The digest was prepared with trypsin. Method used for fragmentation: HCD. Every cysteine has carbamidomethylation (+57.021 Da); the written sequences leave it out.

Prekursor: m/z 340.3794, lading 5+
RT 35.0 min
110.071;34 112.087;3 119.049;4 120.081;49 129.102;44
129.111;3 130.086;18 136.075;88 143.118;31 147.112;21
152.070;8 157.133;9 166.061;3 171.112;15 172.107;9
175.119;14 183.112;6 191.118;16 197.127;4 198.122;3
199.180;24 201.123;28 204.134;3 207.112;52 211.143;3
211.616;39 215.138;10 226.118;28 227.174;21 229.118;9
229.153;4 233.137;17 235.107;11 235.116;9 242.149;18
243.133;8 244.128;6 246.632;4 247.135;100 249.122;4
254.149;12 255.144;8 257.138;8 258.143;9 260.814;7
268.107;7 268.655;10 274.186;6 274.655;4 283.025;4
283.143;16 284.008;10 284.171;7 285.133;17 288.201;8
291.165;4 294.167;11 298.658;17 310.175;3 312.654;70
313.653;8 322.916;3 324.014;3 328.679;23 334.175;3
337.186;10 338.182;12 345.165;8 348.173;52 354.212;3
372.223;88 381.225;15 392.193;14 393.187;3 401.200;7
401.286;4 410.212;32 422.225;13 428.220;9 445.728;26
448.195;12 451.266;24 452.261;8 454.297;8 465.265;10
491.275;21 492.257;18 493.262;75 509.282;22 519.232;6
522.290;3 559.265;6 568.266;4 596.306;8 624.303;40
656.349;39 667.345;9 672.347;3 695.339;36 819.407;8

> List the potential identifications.
RHQAMAIAYFHPQK (firm, 99%)

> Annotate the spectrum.
147.112 (y1) | 372.223 (y3) | 509.282 (y4) | 255.144 (y4++) | 656.349 (y5) | 328.679 (y5++) | 819.407 (y6) | 410.212 (y6++) | 445.728 (y7++) | 294.167 (b2) | 422.225 (b3) | 211.616 (b3++) | 493.262 (b4) | 247.135 (b4++) | 624.303 (b5) | 312.654 (b5++) | 695.339 (b6) | 348.173 (b6++) | 129.102 (y1-H2O) | 130.086 (y1-NH3) | 258.143 (y2-NH3) | 354.212 (y3-H2O) | 492.257 (y4-NH3) | 246.632 (y4-NH3++) | 129.111 (a1) | 465.265 (a4) | 596.306 (a5) | 667.345 (a6) | 198.122 (int(PQ-CO)) | 207.112 (int(AY-CO)) | 226.118 (int(PQ)) | 235.107 (int(AY)) | 235.116 (int(HP)) | 257.138 (int(FH-CO)) | 285.133 (int(FH)) | 448.195 (int(YFH)) | 519.232 (int(AYFH)) | 110.071 (H immonium) | 112.087 (R-NH3 immonium) | 120.081 (F immonium) | 136.075 (Y immonium)

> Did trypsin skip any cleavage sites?
Count: 1. Location: after R1.

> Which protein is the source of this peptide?
tRNA (uracil-5-)-methyltransferase homolog A (TRMT2A, Q8IZ69), residues 323 to 336.

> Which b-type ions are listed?
b2, b3, b4, b5 and b6.